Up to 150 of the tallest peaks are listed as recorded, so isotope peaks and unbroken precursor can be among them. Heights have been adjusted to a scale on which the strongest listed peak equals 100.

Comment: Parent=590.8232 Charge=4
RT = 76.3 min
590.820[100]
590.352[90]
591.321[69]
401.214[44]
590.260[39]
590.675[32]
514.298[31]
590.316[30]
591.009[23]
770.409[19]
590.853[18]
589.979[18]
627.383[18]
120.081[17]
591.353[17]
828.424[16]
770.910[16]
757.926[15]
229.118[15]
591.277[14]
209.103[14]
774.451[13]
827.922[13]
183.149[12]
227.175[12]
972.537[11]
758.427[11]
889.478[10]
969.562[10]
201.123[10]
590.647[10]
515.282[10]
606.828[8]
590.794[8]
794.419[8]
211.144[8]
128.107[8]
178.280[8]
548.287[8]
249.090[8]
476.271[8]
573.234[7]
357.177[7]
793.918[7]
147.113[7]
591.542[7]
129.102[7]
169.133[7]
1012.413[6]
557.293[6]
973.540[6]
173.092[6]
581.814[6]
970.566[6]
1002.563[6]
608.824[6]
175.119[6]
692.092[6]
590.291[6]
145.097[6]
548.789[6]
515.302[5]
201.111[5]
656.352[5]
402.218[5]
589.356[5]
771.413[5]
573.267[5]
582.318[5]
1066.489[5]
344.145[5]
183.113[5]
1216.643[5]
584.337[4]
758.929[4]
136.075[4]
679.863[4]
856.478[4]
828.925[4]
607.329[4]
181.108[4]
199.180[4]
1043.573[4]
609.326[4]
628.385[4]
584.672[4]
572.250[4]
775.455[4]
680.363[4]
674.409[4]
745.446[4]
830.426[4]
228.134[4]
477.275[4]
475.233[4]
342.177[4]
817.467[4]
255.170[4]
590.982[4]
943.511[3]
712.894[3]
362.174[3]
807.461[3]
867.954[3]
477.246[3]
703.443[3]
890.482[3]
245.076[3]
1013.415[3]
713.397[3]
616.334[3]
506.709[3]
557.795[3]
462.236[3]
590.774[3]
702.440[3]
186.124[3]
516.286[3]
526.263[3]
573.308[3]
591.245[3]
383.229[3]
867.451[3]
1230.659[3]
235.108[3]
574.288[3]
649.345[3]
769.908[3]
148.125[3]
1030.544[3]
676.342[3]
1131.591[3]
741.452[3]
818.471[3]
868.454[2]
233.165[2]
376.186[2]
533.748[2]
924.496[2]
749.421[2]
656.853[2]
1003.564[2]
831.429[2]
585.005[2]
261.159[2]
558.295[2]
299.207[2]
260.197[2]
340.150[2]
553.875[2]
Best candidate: TAIGKEETLSTVQLDFLLPER
Match confidence: high, 99%
PTMs: none
Intensity explained: 29%
Cleavages seen: 13 of 20
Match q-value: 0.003
Organism: Bacillus subtilis
Precursor neutral mass: 2359.264 Da
Peak labels: imm F = 120.081, a2 = 145.097, b2 = 173.092, y1 = 175.119, y3++ = 201.111, IGK internal = 299.207, QLD internal = 357.177, LDF internal = 376.186, y3 = 401.214, y3 13C = 402.218, y4 = 514.298, y4 13C = 515.302, b11-H2O++ = 557.293, b11-H2O++ 13C = 557.795, b11-H2O++ 13C2 = 558.295, prec++++ = 590.820, b12-H2O++ = 606.828, b12-H2O++ 13C = 607.329, y5 = 627.383, y5 13C = 628.385, b13++ = 679.863, b13++ 13C = 680.363, y6 = 774.451, y6 13C = 775.455, b15++ = 793.918, b15++ 13C = 794.419, b8 = 830.426, b8 13C = 831.429, b16++ = 867.451, b16++ 13C = 867.954, b16++ 13C2 = 868.454, y7 = 889.478, y7 13C = 890.482, b9 = 943.511, y8 = 1002.563, y8 13C = 1003.564, b10 = 1030.544, b11 = 1131.591, b12 = 1230.659

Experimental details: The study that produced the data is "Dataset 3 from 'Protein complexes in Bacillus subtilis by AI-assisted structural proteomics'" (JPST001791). Sample from Bacillus subtilis subsp. subtilis str. 168. Recorded for this sample: strain: 168; material: cells, soluble proteome; treatment: in-cell crosslinking with DSSO; extract: crosslinked peptides enriched by cation exchange and size exclusion chromatography. Proteins were proteolysed with trypsin. Instrument: Orbitrap Fusion Lumos.